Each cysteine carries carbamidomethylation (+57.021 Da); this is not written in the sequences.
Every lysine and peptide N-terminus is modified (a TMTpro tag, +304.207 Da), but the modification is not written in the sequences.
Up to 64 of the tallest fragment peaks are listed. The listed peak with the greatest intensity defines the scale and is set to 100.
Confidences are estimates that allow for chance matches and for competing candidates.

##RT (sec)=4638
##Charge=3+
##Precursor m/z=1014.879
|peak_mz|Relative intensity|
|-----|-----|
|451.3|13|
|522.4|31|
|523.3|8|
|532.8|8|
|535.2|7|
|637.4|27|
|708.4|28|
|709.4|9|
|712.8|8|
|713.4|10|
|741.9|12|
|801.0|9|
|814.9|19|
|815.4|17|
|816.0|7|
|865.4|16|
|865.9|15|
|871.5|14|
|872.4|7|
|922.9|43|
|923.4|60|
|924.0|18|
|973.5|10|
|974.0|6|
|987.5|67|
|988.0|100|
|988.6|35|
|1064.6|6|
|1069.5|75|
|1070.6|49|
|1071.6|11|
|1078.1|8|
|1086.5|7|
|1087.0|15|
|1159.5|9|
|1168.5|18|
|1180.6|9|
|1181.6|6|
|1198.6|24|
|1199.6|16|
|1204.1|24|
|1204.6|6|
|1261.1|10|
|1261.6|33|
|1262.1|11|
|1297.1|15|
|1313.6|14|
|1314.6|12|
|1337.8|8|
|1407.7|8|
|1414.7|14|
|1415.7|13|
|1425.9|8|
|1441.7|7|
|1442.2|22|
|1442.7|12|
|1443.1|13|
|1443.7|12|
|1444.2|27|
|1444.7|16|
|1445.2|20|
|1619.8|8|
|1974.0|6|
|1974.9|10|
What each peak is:
* 451.3 = y1 +K
* 522.4 = y2 +A
* 637.4 = y3 +D
* 708.4 = y4 +A
* 871.5 = y5 +Y
* 1069.5 = y7 +PT
* 535.2 = y7^2+
* 1198.6 = y8 +E
* 1313.6 = y9 +D
* 1414.7 = y10 +T
* 1064.6 = b4
* 532.8 = b4^2+
* 1337.8 = b6 +SW
* 713.4 = b7^2+ +S
* 814.9 = b9^2+ +GF
* 865.4 = b10^2+ +T
* 923.4 = b11^2+ +D
* 1974.0 = b12 +E
* 988.0 = b12^2+
* 1087.0 = b14^2+ +PT
* 1168.5 = b15^2+ +Y
* 1204.1 = b16^2+ +A
* 1261.6 = b17^2+ +D
* 1297.1 = b18^2+ +A
* 1180.6 = y8-H2O
* 801.0 = y12-H2O^2+
* 1159.5 = b15-NH3^2+ or b15-H2O^2+
* 523.3 = y2 iso1
* 709.4 = y4 iso1
* 872.4 = y5 iso1
* 1070.6 = y7 iso1
* 1199.6 = y8 iso1
* 1314.6 = y9 iso1
* 1415.7 = y10 iso1
Likeliest peptide: KVVESWSGFTDEPTYADAK
Certainty: 99%
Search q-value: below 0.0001 | Protein: ATP synthase gamma chain (atpG, A0A291QG19) | Residues: 133-151 | Species: Streptomyces formicae | Precursor neutral mass: 3041.615 Da

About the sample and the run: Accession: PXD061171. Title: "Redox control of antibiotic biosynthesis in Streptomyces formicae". The specimen is from Streptomyces formicae. Recorded for this sample: material: whole-cell biomass; medium: SFM agar; time: 5 days growth. The proteins were cleaved with trypsin. MS instrument: Orbitrap Eclipse | fragmentation: CID. Fragment masses are of low resolution, good to about 0.5 m/z.